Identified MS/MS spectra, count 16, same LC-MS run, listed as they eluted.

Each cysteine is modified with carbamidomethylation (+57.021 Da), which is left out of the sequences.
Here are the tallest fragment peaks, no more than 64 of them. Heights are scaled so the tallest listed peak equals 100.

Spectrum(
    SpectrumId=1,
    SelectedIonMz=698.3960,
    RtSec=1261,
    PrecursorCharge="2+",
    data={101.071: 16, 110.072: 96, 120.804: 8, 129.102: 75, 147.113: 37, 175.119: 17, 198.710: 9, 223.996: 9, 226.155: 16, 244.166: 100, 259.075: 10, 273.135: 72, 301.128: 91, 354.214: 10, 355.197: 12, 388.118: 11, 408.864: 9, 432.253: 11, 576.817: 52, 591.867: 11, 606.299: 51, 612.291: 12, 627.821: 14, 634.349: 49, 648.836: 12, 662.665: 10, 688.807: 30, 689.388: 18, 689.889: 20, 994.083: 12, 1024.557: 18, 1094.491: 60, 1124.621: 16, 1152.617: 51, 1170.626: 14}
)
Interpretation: KPFNRPQGVQPK, 90%
Bonds covered: 5 of 11
Explained peaks: 147.113 y1, 244.166 y2, 1170.626 y10, 634.349 y11^2+, 226.155 b2, 1024.557 b9, 1152.617 b10, 576.817 b10^2+, 129.102 y1-H2O, 354.214 y3-H2O, 355.197 y3-NH3, 689.388 precursor-H2O^2+, 689.889 precursor-NH3^2+, 101.071 imm Q

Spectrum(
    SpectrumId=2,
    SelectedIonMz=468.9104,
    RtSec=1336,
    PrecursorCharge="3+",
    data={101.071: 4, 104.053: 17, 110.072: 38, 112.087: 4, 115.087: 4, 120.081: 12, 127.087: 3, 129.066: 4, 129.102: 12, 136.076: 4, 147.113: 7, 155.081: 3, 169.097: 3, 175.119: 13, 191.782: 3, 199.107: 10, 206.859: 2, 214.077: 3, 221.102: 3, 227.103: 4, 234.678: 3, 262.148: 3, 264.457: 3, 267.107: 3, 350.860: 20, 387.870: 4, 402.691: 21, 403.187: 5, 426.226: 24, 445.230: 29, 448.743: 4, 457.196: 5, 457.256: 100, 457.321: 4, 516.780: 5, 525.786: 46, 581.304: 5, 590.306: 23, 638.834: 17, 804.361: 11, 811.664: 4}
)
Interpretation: AGPEHPAMVRPSR, 99%
Bonds covered: 7 of 12
Explained peaks: 175.119 y1, 262.148 y2, 457.256 y8^2+, 525.786 y9^2+, 590.306 y10^2+, 638.834 y11^2+, 426.226 y11^3+, 445.230 y12^3+, 129.066 b2, 448.743 y8-NH3^2+, 516.780 y9-H2O^2+, 581.304 y10-H2O^2+, 101.071 a2, 127.087 GP-CO internal, 155.081 GP internal, 169.097 PA internal, 199.107 PE-CO internal, 227.103 PE internal, 267.107 EH internal, 104.053 imm M, 110.072 imm H, 112.087 imm R-NH3

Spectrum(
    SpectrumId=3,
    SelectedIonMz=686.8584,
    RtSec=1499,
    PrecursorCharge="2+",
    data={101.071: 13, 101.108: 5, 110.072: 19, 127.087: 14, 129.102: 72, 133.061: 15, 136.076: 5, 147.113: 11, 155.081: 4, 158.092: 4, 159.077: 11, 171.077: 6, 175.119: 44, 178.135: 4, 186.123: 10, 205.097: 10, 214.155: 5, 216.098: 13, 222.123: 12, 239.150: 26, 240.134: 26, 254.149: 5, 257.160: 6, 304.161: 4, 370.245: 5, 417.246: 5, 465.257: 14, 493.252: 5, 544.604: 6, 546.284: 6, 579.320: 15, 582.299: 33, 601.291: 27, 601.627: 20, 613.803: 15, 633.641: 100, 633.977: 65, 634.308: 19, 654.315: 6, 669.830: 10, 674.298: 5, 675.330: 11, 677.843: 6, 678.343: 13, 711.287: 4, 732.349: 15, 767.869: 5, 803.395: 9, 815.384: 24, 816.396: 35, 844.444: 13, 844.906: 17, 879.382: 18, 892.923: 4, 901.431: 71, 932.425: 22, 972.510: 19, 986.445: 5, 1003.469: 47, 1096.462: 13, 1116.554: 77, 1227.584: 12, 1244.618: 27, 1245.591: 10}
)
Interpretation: KQLAEQEELER, 99%
Bonds covered: 10 of 10
Explained peaks: 175.119 y1, 304.161 y2, 417.246 y3, 546.284 y4, 675.330 y5, 803.395 y6, 932.425 y7, 1003.469 y8, 1116.554 y9, 1244.618 y10, 257.160 b2, 370.245 b3, 158.092 y1-NH3, 986.445 y8-NH3, 1227.584 y10-NH3, 613.803 y10-H2O^2+, 239.150 b2-H2O, 240.134 b2-NH3, 101.108 a1, 678.343 precursor-NH3^2+, 101.071 imm Q

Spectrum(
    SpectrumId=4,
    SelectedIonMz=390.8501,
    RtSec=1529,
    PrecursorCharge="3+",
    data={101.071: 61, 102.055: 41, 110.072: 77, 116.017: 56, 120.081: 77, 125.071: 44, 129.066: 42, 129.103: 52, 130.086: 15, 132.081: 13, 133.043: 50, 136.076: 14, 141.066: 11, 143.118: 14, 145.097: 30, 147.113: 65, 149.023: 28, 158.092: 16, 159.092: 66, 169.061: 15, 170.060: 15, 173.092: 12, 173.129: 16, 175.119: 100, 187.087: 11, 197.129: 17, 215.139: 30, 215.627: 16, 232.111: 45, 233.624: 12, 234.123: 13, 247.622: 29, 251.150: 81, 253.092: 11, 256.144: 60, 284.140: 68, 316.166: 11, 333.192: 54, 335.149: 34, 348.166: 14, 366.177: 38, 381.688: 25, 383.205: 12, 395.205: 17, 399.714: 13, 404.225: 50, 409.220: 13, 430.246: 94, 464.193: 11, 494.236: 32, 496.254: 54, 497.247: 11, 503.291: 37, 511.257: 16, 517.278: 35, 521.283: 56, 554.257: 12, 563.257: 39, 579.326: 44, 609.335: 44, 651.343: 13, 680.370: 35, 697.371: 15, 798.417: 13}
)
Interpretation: LHDQCSPWK, 99%
Bonds covered: 7 of 8
Explained peaks: 147.113 y1, 333.192 y2, 430.246 y3, 215.627 y3^2+, 517.278 y4, 251.150 b2, 366.177 b3, 494.236 b4, 247.622 b4^2+, 129.103 y1-H2O, 130.086 y1-NH3, 316.166 y2-NH3, 348.166 b3-H2O, 101.071 imm Q, 110.072 imm H, 133.043 imm C(cam), 159.092 imm W

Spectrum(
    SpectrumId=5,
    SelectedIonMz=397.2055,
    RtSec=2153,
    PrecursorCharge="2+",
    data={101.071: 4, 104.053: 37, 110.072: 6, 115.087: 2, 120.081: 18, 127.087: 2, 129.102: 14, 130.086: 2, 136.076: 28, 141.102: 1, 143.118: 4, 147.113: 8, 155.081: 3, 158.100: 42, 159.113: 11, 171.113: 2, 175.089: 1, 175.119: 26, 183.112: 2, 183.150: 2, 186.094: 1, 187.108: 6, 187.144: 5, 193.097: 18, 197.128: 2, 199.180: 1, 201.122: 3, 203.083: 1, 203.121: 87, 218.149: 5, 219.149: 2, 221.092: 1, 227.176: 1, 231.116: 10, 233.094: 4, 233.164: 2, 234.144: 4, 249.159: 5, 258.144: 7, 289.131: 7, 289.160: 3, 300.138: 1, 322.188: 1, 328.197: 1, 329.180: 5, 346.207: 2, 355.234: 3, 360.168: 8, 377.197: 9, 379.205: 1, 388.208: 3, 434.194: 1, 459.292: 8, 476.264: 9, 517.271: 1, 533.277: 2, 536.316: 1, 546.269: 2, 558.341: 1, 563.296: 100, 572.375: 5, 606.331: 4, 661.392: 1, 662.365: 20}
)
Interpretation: MVSVAMR, 99%
Bonds covered: 5 of 6
Explained peaks: 175.119 y1, 377.197 y3, 476.264 y4, 563.296 y5, 662.365 y6, 231.116 b2, 289.131 y2-NH3, 360.168 y3-NH3, 546.269 y5-NH3, 300.138 b3-H2O, 203.121 a2, 143.118 VA-CO internal, 159.113 VS-CO internal, 171.113 VA internal, 175.089 AM-CO internal, 187.108 VS internal, 203.083 AM internal, 258.144 SVA internal, 104.053 imm M

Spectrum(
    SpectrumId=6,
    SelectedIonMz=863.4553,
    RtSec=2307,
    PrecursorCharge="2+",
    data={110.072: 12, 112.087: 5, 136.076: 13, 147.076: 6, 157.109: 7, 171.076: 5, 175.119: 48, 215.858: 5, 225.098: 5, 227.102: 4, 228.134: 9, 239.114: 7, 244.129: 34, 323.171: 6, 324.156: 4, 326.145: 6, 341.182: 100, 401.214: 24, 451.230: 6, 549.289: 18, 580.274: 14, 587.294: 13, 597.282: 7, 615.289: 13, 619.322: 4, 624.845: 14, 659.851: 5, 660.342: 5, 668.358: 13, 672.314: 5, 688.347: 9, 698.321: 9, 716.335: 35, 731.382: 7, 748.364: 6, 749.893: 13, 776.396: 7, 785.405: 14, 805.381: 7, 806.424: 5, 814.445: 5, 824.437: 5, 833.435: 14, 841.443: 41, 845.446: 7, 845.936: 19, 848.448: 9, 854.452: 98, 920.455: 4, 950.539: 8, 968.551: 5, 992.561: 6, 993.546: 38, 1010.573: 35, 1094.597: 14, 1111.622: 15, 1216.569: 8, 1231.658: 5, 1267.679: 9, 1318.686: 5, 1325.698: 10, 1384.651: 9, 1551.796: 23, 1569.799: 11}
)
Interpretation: GGIYSHTPVSLGRPER, 99%
Bonds covered: 9 of 15
Explained peaks: 175.119 y1, 401.214 y3, 814.445 y7, 1010.573 y9, 1111.622 y10, 624.845 y11^2+, 668.358 y12^2+, 749.893 y13^2+, 806.424 y14^2+, 228.134 b3, 615.289 b6, 716.335 b7, 1325.698 b13, 1551.796 b15, 776.396 b15^2+, 157.109 y1-H2O, 992.561 y9-H2O, 993.546 y9-NH3, 1094.597 y10-NH3, 1231.658 y11-NH3, 1318.686 y12-NH3, 659.851 y12-NH3^2+, 597.282 b6-H2O, 698.321 b7-H2O, 587.294 a6, 854.452 precursor-H2O^2+, 225.098 SH internal, 227.102 PE internal, 239.114 HT internal, 326.145 SHT internal, 110.072 imm H, 112.087 imm R-NH3, 136.076 imm Y

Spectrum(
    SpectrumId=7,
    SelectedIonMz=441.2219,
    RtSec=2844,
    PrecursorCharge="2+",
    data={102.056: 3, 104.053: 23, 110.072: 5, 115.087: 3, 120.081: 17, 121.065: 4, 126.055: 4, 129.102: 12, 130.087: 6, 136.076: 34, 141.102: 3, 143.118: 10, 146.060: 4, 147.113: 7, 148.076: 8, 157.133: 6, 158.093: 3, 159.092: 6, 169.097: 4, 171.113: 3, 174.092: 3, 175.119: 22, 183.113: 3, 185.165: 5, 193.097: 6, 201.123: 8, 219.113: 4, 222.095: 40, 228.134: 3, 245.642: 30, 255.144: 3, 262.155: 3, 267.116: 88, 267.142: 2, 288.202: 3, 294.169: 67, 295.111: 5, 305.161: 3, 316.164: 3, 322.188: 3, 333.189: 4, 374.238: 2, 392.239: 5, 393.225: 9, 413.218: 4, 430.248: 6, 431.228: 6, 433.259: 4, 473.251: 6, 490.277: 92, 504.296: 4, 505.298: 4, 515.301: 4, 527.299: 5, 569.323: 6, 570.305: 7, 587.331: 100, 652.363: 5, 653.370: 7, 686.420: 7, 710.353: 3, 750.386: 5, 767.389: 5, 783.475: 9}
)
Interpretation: MYPPAFR, 99%
Bonds covered: 5 of 6
Explained peaks: 175.119 y1, 322.188 y2, 393.225 y3, 490.277 y4, 245.642 y4^2+, 587.331 y5, 294.169 y5^2+, 295.111 b2, 158.093 y1-NH3, 305.161 y2-NH3, 473.251 y4-NH3, 570.305 y5-NH3, 267.116 a2, 141.102 PA-CO internal, 169.097 PA internal, 219.113 AF internal, 316.164 PAF internal, 413.218 PPAF internal, 104.053 imm M, 120.081 imm F, 136.076 imm Y

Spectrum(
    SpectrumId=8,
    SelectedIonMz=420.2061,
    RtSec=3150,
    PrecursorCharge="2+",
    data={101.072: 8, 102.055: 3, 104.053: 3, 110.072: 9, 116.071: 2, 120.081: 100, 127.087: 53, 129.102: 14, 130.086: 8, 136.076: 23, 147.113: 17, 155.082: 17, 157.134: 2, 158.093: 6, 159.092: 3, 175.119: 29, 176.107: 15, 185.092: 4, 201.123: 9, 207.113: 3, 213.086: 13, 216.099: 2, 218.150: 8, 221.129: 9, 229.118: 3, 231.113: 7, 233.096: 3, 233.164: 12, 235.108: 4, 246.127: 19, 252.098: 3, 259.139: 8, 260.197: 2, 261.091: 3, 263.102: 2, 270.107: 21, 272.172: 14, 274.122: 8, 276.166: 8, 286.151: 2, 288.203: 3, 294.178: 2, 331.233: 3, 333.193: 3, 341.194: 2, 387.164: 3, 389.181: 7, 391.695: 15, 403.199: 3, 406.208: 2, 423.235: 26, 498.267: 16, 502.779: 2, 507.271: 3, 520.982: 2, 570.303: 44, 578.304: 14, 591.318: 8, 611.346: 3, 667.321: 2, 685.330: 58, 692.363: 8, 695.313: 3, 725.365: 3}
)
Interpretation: GPDFFTR, 99%
Bonds covered: 6 of 6
Explained peaks: 175.119 y1, 276.166 y2, 423.235 y3, 570.303 y4, 685.330 y5, 391.695 y6^2+, 155.082 b2, 270.107 b3, 158.093 y1-NH3, 259.139 y2-NH3, 406.208 y3-NH3, 667.321 y5-H2O, 252.098 b3-H2O, 127.087 a2, 185.092 PD-CO internal, 213.086 PD internal, 235.108 DF-CO internal, 263.102 DF internal, 120.081 imm F

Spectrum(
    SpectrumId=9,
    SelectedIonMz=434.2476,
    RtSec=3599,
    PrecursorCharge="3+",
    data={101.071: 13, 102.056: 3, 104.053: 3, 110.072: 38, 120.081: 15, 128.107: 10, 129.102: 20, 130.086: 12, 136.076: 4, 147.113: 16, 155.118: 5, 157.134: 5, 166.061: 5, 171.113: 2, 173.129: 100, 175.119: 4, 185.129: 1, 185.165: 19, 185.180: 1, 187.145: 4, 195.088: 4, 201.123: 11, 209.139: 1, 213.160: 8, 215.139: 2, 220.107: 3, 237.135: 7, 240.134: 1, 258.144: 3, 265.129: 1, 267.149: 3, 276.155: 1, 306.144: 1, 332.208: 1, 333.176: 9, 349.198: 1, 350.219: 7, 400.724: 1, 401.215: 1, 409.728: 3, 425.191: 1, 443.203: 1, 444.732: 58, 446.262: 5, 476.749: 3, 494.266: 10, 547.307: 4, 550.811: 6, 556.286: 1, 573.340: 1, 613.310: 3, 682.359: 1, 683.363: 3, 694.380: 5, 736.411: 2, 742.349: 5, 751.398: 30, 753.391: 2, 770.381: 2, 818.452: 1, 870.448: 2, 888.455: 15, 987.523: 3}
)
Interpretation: TVIVHGFTLGEK, 99%
Bonds covered: 10 of 11
Explained peaks: 147.113 y1, 276.155 y2, 333.176 y3, 446.262 y4, 547.307 y5, 694.380 y6, 751.398 y7, 888.455 y8, 444.732 y8^2+, 987.523 y9, 494.266 y9^2+, 550.811 y10^2+, 201.123 b2, 129.102 y1-H2O, 130.086 y1-NH3, 258.144 y2-H2O, 870.448 y8-H2O, 736.411 b7-H2O, 173.129 a2, 171.113 LG internal, 185.165 VI-CO internal, 187.145 TL-CO internal, 195.088 HG internal, 209.139 VH-CO internal, 213.160 VI internal, 215.139 TL internal, 237.135 VH internal, 306.144 GFT internal, 350.219 IVH internal, 443.203 HGFT internal, 102.056 imm E, 110.072 imm H, 120.081 imm F

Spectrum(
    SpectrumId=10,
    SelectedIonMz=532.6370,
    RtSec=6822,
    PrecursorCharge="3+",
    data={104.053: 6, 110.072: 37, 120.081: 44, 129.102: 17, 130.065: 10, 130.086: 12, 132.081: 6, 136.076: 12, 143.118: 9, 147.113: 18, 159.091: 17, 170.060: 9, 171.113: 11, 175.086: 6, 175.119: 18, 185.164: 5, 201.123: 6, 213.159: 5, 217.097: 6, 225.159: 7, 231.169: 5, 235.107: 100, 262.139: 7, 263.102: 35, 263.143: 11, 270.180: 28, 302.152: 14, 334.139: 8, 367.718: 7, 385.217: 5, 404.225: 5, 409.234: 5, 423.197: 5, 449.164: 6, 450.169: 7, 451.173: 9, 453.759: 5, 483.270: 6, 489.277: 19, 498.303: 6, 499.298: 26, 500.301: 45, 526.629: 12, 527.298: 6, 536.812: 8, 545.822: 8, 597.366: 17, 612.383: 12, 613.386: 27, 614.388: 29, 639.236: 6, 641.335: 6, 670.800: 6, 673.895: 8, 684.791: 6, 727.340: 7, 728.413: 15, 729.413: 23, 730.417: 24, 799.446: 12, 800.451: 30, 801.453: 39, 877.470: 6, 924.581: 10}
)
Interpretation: RLDLVHTAALMLDK, 99%
Bonds covered: 9 of 13
Explained peaks: 147.113 y1, 262.139 y2, 385.217 b3, 498.303 b4, 597.366 b5, 367.718 b6^2+, 453.759 b8^2+, 489.277 b9^2+, 545.822 b10^2+, 129.102 y1-H2O, 130.086 y1-NH3, 409.234 b7-H2O^2+, 536.812 b10-H2O^2+, 526.629 precursor-H2O^3+, 104.053 imm M, 110.072 imm H

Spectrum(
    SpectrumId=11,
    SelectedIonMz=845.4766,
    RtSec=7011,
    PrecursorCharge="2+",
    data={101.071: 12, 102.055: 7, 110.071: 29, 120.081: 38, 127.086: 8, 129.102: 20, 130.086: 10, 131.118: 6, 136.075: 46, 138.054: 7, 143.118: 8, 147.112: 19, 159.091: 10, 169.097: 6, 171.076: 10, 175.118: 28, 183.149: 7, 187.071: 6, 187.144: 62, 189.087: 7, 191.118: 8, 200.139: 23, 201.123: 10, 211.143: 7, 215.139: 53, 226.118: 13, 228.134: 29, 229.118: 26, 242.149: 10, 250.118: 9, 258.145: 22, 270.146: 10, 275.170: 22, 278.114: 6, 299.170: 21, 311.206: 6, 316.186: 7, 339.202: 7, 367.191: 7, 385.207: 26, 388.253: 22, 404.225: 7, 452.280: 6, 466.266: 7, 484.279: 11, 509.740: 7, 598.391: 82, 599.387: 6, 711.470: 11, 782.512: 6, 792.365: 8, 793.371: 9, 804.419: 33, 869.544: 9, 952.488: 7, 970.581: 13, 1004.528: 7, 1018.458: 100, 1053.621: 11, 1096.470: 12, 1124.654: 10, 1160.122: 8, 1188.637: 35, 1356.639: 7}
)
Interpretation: TITSVAM(ox)TSALPIIQK, 99%
Bonds covered: 10 of 15
Explained peaks: 147.112 y1, 275.170 y2, 388.253 y3, 598.391 y5, 711.470 y6, 782.512 y7, 869.544 y8, 970.581 y9, 215.139 b2, 316.186 b3, 129.102 y1-H2O, 130.086 y1-NH3, 258.145 y2-NH3, 1053.621 y10-CH4SO, 385.207 b4-H2O, 484.279 b5-H2O, 187.144 a2, 101.071 imm Q

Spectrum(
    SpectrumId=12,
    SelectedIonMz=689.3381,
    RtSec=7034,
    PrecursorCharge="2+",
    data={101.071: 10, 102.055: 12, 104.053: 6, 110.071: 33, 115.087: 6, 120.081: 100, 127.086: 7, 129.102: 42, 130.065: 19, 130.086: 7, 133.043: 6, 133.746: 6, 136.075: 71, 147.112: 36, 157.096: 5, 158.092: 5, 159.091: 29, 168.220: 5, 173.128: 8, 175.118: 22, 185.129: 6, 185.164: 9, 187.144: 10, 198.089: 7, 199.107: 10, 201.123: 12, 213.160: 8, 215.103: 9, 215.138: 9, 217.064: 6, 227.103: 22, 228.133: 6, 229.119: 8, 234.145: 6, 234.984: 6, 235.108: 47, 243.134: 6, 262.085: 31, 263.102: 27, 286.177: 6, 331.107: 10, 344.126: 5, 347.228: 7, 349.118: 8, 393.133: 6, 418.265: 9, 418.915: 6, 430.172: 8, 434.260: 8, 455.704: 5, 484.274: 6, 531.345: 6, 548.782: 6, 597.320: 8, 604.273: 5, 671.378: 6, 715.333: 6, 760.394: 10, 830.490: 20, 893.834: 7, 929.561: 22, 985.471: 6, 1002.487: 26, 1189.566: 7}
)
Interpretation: DFINQYYSSIK, 99%
Bonds covered: 6 of 10
Explained peaks: 147.112 y1, 347.228 y3, 434.260 y4, 597.320 y5, 1002.487 y8, 263.102 b2, 129.102 y1-H2O, 130.086 y1-NH3, 235.108 a2, 101.071 imm Q, 120.081 imm F, 136.075 imm Y

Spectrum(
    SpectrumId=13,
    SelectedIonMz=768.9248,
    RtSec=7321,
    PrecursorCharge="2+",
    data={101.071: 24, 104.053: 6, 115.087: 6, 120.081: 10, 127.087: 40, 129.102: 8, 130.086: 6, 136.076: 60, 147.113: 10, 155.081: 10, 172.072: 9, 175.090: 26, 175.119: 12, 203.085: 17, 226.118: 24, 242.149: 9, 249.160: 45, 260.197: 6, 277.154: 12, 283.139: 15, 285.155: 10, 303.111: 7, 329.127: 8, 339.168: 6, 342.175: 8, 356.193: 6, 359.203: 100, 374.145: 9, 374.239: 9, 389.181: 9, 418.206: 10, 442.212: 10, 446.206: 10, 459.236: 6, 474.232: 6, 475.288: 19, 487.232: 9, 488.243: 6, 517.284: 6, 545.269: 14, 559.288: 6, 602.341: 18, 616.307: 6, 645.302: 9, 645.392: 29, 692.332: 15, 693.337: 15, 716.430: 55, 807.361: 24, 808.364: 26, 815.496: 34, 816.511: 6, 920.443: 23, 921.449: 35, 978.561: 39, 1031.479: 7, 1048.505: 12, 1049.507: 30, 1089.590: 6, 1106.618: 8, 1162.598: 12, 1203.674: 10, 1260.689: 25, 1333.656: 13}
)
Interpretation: YLGPQYVAGITNLK, 99%
Bonds covered: 11 of 13
Explained peaks: 147.113 y1, 260.197 y2, 374.239 y3, 475.288 y4, 645.392 y6, 716.430 y7, 815.496 y8, 978.561 y9, 1106.618 y10, 1203.674 y11, 602.341 y11^2+, 1260.689 y12, 277.154 b2, 559.288 b5, 129.102 y1-H2O, 130.086 y1-NH3, 1089.590 y10-NH3, 249.160 a2, 242.149 AGI internal, 283.139 GPQ internal, 389.181 PQY internal, 446.206 GPQY internal, 616.307 PQYVAG internal, 101.071 imm Q, 136.076 imm Y
Probably co-isolated: AMGNLQIDFADPSR (2+, m/z 767.87): 175.119 y1, 203.085 b2, 359.203 y3, 474.232 y4, 487.232 b5, 545.269 y5, 692.332 y6, 807.361 y7, 920.443 y8, 1048.505 y9

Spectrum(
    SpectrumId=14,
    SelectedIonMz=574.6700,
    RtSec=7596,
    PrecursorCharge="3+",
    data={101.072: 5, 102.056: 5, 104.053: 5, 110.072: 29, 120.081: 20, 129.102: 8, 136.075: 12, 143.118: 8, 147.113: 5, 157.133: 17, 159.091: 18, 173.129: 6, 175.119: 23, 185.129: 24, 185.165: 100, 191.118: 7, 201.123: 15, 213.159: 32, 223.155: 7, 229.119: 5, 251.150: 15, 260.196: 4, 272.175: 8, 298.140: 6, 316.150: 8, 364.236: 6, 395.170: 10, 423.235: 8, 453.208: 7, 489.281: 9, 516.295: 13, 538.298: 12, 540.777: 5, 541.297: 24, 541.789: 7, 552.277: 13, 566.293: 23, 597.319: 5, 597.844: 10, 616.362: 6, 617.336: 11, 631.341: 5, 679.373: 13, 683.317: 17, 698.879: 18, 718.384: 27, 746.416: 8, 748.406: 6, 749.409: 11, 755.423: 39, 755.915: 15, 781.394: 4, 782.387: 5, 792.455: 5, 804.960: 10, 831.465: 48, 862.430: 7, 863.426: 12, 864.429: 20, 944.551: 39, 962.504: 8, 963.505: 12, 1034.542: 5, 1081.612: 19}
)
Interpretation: LVLSDLHLLTQSQVR, 99%
Bonds covered: 10 of 14
Explained peaks: 175.119 y1, 489.281 y4, 617.336 y5, 718.384 y6, 831.465 y7, 944.551 y8, 1081.612 y9, 698.879 y12^2+, 755.423 y13^2+, 804.960 y14^2+, 213.159 b2, 746.416 y13-H2O^2+, 185.165 a2, 173.129 LS-CO internal, 201.123 LS internal, 223.155 LH-CO internal, 229.119 DL internal, 251.150 LH internal, 298.140 LSD-H2O internal, 316.150 LSD internal, 364.236 LHL internal, 453.208 SDLH internal, 101.072 imm Q, 110.072 imm H

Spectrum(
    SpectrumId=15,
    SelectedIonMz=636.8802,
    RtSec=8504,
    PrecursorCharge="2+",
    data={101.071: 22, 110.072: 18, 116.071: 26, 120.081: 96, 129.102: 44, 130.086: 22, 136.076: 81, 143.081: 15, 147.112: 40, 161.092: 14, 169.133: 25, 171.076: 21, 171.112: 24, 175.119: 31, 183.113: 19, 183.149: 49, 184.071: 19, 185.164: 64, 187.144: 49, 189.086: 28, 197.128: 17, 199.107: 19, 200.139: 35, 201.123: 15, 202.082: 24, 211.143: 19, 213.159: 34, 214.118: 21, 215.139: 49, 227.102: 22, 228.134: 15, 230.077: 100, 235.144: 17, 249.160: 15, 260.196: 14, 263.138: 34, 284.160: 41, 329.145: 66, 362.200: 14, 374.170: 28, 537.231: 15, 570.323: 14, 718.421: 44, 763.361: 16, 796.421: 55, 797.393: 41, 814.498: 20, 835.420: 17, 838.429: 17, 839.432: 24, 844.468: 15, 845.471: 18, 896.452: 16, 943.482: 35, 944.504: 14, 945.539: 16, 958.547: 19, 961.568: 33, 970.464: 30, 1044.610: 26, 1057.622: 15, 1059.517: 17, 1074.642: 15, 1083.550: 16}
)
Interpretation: TPIFLNEVLVK, 90%
Bonds covered: 4 of 10
Explained peaks: 147.112 y1, 814.498 y7, 961.568 y8, 1074.642 y9, 199.107 b2, 129.102 y1-H2O, 130.086 y1-NH3, 1057.622 y9-NH3, 171.112 a2, 120.081 imm F

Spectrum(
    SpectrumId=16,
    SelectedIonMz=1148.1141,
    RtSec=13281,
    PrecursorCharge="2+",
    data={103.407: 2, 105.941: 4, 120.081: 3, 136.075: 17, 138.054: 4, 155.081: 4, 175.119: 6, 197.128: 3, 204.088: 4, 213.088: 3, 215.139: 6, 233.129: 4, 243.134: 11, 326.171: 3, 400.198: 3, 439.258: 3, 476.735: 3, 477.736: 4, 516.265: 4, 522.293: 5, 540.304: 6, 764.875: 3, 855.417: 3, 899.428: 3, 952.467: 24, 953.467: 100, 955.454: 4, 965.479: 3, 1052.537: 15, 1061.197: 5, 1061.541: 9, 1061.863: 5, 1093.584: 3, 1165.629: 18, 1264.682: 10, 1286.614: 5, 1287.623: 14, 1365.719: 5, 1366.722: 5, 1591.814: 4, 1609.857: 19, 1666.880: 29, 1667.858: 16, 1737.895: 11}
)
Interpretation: EILTTAGPFTVLVPSVSSFSSR, 90%
Bonds covered: 8 of 21
Explained peaks: 175.119 y1, 953.467 y9, 1052.537 y10, 1165.629 y11, 1264.682 y12, 1609.857 y15, 1666.880 y16, 243.134 b2, 439.258 b4-H2O, 540.304 b5-H2O, 215.139 a2, 155.081 GP internal, 197.128 VP internal, 120.081 imm F

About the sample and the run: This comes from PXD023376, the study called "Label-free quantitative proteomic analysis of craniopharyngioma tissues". The sample derives from Homo sapiens. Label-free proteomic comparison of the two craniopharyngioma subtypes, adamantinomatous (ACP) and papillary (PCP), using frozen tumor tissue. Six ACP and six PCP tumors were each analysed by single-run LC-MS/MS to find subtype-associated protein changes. The digest was prepared with trypsin. Spectra were acquired by HCD fragmentation; the instrument was Q Exactive Plus.